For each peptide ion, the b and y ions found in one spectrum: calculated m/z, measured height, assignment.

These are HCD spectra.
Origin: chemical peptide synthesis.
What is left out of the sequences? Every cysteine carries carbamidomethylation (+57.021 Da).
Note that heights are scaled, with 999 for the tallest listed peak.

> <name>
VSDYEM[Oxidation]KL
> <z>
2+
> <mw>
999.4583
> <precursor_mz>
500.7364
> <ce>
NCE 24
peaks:
132.102[30] "y1"; 187.108[430] "b2"; 260.197[60] "y2"; 302.135[100] "b3"; 407.232[90] "y3"; 407.686[30] "y6^2"; 435.189[50] "b7^2"; 451.202[90] "y7^2"
465.198[30] "b4"; 536.275[130] "y4"; 594.241[20] "b5"; 699.338[240] "y5"; 741.276[30] "b6"; 814.365[859] "y6"; 869.371[40] "b7"; 901.397[999] "y7"

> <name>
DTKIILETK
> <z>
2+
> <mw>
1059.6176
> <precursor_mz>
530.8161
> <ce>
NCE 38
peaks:
147.113[350] "y1"; 217.082[70] "b2"; 248.160[999] "y2"; 345.177[140] "b3"; 377.203[250] "y3"; 422.779[90] "y7^2"; 458.261[320] "b4"; 473.303[30] "y8^2"
490.287[509] "y4"; 571.345[150] "b5"; 603.371[659] "y5"; 684.429[50] "b6"; 716.455[679] "y6"; 813.472[10] "b7"; 844.550[150] "y7"

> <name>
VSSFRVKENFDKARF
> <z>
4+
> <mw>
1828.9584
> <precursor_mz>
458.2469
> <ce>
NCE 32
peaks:
166.086[20] "y1"; 187.108[30] "b2"; 261.163[10] "y4^2"; 318.677[10] "y5^2"; 392.211[20] "y6^2"; 393.224[60] "y3"; 449.233[40] "y7^2"; 513.754[20] "y8^2"
519.616[20] "y12^3"; 521.319[110] "y4"; 548.627[260] "y13^3"; 577.309[20] "b5"; 577.637[999] "y14^3"; 636.346[110] "y5"; 778.920[20] "y12^2"; 783.415[40] "y6"
897.458[20] "y7"

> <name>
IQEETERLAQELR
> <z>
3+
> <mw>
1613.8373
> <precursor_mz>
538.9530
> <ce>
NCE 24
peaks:
242.150[170] "b2"; 371.193[20] "b3"; 507.788[10] "y8^2"; 545.304[20] "y4"; 558.312[50] "y9^2"; 616.341[10] "y5"; 622.833[110] "y10^2"; 687.355[999] "y11^2"
751.384[330] "y12^2"

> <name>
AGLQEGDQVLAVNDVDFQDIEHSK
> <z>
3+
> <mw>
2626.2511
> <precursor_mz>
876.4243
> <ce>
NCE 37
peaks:
129.066[120] "b2"; 147.113[70] "y1"; 234.145[320] "y2"; 242.150[729] "b3"; 370.208[200] "b4"; 371.204[999] "y3"; 499.251[170] "b5"; 500.246[659] "y4"
502.246[50] "y8^2"; 609.293[20] "y10^2"; 613.330[519] "y5"; 671.299[130] "b7"; 723.828[40] "y12^2"; 728.357[509] "y6"; 773.363[20] "y13^2"; 799.358[270] "b8"
808.881[20] "y14^2"; 856.416[240] "y7"; 898.427[340] "b9"; 1003.484[509] "y8"; 1011.511[60] "b10"; 1118.511[609] "y9"; 1217.580[230] "y10"; 1332.607[140] "y11"
1446.650[340] "y12"; 1545.718[140] "y13"; 1616.755[150] "y14"; 1729.839[50] "y15"

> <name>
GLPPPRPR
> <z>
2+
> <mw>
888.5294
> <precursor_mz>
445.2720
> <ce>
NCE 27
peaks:
171.113[40] "b2"; 175.119[40] "y1"; 268.166[20] "b3"; 272.172[20] "y2"; 311.693[60] "y5^2"; 360.219[999] "y6^2"; 525.326[30] "y4"; 622.378[120] "y5"
719.431[80] "y6"